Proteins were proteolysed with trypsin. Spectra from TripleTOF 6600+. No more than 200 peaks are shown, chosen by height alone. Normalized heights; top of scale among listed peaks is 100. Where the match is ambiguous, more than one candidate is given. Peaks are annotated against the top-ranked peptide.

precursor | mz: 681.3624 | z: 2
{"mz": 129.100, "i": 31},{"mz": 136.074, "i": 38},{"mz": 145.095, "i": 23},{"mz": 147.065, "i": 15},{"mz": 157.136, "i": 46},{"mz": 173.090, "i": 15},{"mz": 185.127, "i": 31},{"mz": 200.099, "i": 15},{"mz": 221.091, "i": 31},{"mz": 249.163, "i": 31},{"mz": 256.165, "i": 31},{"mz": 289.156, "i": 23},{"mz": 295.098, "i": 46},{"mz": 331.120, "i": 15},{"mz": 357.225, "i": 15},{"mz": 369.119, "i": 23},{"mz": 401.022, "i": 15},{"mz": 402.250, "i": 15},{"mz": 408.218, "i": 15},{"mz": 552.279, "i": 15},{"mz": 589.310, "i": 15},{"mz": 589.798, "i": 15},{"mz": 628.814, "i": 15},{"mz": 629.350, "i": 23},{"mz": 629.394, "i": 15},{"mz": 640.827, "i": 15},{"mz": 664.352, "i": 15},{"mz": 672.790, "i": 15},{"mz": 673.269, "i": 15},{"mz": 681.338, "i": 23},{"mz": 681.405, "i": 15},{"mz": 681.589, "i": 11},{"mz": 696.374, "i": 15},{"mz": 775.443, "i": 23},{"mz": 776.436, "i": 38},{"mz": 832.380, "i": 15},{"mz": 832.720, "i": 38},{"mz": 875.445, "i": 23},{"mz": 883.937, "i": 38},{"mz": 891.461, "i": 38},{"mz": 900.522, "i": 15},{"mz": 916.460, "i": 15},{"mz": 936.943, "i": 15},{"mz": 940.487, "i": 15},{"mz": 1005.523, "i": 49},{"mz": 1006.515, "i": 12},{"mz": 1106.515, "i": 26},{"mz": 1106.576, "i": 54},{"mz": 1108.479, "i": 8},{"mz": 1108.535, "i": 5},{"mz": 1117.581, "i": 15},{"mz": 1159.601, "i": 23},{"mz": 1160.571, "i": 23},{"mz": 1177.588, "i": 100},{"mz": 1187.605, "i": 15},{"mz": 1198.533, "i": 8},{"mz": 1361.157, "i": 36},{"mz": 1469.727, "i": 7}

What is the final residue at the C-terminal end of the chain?
R, arginine.

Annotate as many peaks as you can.
m/z 289.16: y2
m/z 402.25: y3
m/z 776.44: y6
m/z 891.46: y7
m/z 1005.52: y8
m/z 1106.58: y9
m/z 1177.59: y10
m/z 589.31: y10++
m/z 185.13: b2
m/z 256.17: b3
m/z 1187.61: b11
m/z 1159.60: y10-H2O
m/z 1160.57: y10-NH3
m/z 157.14: a2

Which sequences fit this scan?
AIATNDFNLLNR
Assignment confidence: very high, 99%

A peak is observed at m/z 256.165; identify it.
At m/z 256.165: b3, corresponding to the first 3 residues (AIA), charge 1+.